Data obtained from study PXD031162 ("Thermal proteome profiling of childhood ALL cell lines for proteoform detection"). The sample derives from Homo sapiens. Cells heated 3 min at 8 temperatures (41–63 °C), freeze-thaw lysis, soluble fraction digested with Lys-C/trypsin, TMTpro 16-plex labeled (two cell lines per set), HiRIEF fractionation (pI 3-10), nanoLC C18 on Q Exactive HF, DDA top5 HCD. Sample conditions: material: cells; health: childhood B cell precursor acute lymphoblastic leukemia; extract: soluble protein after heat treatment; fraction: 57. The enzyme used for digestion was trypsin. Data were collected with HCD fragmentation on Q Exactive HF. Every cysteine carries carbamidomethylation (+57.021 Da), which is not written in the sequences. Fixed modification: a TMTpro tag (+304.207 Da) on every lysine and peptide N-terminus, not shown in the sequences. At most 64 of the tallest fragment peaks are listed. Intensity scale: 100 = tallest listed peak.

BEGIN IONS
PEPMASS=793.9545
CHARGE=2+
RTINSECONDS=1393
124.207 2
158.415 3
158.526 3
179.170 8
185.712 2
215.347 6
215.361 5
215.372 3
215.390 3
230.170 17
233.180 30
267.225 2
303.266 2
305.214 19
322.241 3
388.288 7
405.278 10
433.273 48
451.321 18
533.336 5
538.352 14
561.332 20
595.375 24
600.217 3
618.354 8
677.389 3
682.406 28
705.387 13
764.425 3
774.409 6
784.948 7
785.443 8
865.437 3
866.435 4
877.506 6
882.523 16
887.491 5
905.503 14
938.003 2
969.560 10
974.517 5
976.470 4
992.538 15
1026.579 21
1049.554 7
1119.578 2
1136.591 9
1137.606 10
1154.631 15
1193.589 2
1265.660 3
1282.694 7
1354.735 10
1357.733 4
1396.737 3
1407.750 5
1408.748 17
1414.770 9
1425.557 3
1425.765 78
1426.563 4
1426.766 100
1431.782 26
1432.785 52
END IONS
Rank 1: QQGSSLSGSK (firm)
Chemical formula: C54[13C]14H117N15[15N]4O23 | Error: +1.5 ppm | Cleavages seen: 8 of 9 | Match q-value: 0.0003 | From protein: ARF GTPase-activating protein GIT2 (GIT2, Q14161) | Residues: 357-366 | Precursor neutral mass: 1585.894 Da
Annotated peaks:
y1: 451.32
y2: 538.35
y3: 595.38
y4: 682.41
y6: 882.52
y7: 969.56
y8: 1026.58
y9: 1154.63
b1: 433.27
b2: 561.33
b3: 618.35
b4: 705.39
b6: 905.50
b7: 992.54
b8: 1049.55
b9: 1136.59
y9-NH3: 1137.61
b5-H2O: 774.41
b6-H2O: 887.49
b7-H2O: 974.52
a1: 405.28
a2: 533.34
a4: 677.39
a6: 877.51
p-H2O^2+: 784.95
p-NH3^2+: 785.44
cleaved tag: 305.21